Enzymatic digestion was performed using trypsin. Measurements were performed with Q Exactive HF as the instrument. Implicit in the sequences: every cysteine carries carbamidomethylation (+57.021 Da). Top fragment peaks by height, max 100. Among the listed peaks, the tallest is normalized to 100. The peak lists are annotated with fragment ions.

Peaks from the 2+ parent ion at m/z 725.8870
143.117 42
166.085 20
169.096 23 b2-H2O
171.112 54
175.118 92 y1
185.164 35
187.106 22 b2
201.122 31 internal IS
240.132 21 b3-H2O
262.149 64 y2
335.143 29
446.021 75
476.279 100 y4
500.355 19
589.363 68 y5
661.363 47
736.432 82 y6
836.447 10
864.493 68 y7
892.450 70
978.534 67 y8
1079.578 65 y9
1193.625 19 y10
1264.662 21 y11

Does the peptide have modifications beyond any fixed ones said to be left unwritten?
Modifications to report: none.

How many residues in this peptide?
Residues: 13.

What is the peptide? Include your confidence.
1. VSANTNQFITISR (0.99)